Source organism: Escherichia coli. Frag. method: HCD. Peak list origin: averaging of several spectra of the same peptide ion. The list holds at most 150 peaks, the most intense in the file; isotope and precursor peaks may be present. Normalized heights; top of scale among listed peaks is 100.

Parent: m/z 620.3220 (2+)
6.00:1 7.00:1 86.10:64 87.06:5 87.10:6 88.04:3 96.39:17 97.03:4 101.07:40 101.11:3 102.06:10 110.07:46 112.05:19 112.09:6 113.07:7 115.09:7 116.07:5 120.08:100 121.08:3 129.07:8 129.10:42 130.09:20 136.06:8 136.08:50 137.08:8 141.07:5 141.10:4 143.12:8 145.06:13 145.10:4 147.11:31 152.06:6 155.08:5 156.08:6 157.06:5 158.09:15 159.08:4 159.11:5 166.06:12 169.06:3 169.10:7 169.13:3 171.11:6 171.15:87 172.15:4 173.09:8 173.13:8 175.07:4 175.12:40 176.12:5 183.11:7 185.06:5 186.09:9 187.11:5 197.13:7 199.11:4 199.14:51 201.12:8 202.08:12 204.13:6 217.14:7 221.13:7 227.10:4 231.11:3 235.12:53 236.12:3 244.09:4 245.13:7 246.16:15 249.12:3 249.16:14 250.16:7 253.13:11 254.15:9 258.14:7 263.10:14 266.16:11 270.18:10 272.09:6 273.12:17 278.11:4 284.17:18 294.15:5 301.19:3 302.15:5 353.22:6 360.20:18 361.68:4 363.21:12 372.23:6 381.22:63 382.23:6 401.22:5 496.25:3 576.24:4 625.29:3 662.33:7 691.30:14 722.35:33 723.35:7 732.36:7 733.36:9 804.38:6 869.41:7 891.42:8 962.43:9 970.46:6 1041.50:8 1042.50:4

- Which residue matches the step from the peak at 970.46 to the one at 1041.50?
  Here the gap is 71.04, a match for alanine (A) with its residue mass of 71.04.

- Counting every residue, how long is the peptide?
  11 residues.

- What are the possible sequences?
  VVATFPEDPHK
P(correct): 0.99

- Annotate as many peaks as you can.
  88.04: imm D, 101.11: imm K, 102.06: imm E, 110.07: imm H, 120.08: imm F, 121.08: imm F 13C, 129.10: y1-H2O, 130.09: y1-NH3, 147.11: y1, 171.15: a2, 172.15: a2 13C, 199.14: b2, 266.16: y2-H2O, 270.18: b3, 284.17: y2, 353.22: b4-H2O, 361.68: y6++, 363.21: y3-H2O, 381.22: y3, 382.23: y3 13C, 496.25: y4, 576.24: internal-PEDPH, 625.29: y5, 722.35: y6, 723.35: y6 13C, 869.41: y7, 970.46: y8, 1041.50: y9, 1042.50: y9 13C

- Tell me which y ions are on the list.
  y1, y2, y3, y4, y5, y6, y7, y8 and y9.